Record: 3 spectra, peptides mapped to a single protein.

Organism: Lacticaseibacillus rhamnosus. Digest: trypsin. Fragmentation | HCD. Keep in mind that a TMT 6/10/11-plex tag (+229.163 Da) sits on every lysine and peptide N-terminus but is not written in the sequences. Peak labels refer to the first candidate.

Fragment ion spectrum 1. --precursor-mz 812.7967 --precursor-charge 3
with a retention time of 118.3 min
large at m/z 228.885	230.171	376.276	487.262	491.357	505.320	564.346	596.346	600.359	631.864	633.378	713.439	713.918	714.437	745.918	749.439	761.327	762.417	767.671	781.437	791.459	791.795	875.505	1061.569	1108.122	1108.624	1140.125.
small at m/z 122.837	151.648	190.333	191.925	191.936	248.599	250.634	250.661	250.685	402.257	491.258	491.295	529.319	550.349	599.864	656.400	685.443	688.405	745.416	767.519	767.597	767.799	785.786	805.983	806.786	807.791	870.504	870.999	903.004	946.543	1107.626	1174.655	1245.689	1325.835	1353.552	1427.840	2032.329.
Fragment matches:
ion	m/z
whole tag	230.171
y1	376.276
b3++	402.257
y2	505.320
b6++	596.346
b7++	631.864
y3	633.378
b8++	688.405
b9++	745.918
y4	762.417
b10++	781.437
prec-CH4SO+++	791.459
prec-CH4SO+++ isotope	791.795
prec-H2O+++	806.786
y5	875.505
y6	946.543
y7	1061.569
y8	1174.655
y9	1245.689
Best hit: SKEM(ox)IQALDALEQEK (confidence 0.99)

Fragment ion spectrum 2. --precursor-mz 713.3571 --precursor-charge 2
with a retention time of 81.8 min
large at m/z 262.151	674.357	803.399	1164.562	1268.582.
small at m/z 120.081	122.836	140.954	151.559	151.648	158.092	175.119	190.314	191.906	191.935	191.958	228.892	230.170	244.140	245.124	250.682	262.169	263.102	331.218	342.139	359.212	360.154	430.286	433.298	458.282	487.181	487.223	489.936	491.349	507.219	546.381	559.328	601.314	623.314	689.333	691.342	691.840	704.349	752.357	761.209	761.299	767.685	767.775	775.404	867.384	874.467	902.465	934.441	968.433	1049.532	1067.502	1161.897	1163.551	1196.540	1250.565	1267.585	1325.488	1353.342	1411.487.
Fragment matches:
ion	m/z
imm(F)	120.081
y1-NH3	158.092
y1	175.119
whole tag	230.170
y2-H2O	244.140
y2-NH3	245.124
y2	262.151
FD internal	263.102
a1	331.218
b1	359.212
y3-NH3	360.154
a2	430.286
b2	458.282
y4-NH3	507.219
b3	559.328
y5	623.314
b4	674.357
prec-H2O++	704.349
y6	752.357
a5	775.404
b5	803.399
y7	867.384
a6	874.467
b6	902.465
y8	968.433
b7	1049.532
y9	1067.502
b8	1164.562
Best hit: EVTDEVFDSR (confidence 0.99)

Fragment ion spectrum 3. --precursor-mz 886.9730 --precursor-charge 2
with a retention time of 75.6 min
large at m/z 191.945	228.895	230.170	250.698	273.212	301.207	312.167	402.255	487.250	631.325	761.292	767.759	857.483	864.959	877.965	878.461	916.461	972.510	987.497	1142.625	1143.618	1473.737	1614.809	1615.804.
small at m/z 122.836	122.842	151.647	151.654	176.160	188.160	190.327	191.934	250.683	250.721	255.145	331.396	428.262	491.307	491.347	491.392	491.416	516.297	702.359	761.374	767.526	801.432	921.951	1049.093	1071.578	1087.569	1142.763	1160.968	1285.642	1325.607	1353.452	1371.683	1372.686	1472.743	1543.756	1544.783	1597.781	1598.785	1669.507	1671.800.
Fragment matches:
ion	m/z
whole tag	230.170
y2-NH3	255.145
a1	273.212
b1	301.207
y3-NH3	312.167
b2	402.255
y4	428.262
b3	516.297
b4	631.325
b5	702.359
b6	801.432
y9	857.483
prec-H2O++	877.965
prec-NH3++	878.461
b7	916.461
y10	972.510
b8	987.497
y11	1071.578
y12	1142.625
y14	1371.683
y14 isotope	1372.686
y15	1472.743
y15 isotope	1473.737
Best hit: ATNDAVDAVGTTVGPR (confidence 0.99)

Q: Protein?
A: Transcription termination/antitermination protein NusA (nusA, A0A853J2B6).

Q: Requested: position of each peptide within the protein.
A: SKEMIQALDALEQEK (2-16), EVTDEVFDSR (63-72), ATNDAVDAVGTTVGPR (239-254).

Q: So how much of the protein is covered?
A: Coverage: 41 of 404 residues, 10%.